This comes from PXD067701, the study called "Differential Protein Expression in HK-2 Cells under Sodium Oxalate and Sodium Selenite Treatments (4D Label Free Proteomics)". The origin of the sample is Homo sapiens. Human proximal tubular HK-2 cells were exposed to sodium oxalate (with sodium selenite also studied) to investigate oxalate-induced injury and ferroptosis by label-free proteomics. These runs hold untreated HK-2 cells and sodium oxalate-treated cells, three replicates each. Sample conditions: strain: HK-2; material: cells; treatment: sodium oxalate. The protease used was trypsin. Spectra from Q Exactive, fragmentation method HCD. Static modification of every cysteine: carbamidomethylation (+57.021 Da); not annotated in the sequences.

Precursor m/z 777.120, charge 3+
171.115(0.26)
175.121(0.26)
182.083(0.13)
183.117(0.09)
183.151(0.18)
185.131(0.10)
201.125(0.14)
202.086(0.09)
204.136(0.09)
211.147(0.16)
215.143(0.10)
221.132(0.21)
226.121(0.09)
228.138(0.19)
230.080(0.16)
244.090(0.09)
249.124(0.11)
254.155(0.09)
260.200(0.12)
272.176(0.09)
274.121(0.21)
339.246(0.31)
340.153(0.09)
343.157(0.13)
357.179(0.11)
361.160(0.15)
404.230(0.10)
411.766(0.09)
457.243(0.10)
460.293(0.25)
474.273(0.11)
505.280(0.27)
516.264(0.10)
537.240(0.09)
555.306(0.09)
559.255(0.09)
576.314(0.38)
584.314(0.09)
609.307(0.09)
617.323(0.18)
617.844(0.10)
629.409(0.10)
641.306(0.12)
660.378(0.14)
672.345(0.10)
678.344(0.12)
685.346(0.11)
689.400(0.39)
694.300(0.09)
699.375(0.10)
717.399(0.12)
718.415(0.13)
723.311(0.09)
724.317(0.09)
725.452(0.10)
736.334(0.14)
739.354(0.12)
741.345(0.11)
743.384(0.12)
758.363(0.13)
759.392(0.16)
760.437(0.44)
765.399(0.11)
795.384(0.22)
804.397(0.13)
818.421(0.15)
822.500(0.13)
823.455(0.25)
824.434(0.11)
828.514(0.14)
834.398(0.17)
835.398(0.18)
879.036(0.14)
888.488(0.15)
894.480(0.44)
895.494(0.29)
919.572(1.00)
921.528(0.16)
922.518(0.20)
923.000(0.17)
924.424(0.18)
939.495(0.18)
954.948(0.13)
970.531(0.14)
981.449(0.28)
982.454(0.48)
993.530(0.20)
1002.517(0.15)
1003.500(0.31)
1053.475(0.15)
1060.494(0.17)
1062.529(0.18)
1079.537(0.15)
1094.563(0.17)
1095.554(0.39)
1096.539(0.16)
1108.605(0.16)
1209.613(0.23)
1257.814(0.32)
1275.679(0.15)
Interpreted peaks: 204.136: y2; 725.452: y7; 822.500: y8; 411.766: y8^2; 919.572: y9; 460.293: y9^2; 1257.814: y12; 629.409: y12^2; 828.514: y16^2; 879.036: y17^2; 1108.605: y22^2; 171.115: b2; 201.125: y4-NH3^2
Top hit: IGSNNSTTPTVPLKPPPPLTLGK (probable)
Elemental formula: C105H177N27O32
Theoretical neutral mass: 2328.3053 Da
Cleavages seen: 9 of 22
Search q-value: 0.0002
Protein match: Integrator complex subunit 12 (INTS12, Q96CB8)
Location: 348-370
Measured neutral mass: 2328.338 Da
Order taken from the database: S3-S6, T8-V11, P12-K14, P17-L21, G22-K23
Apparently also in the isolation window: VQEQLSSLWEENQALATQTR/3 at m/z 777.74, with 175.121: y1; 228.138: b2; 357.179: b3; 404.230: y3; 505.280: y4; 576.314: y5; 689.400: y6; 760.437: y7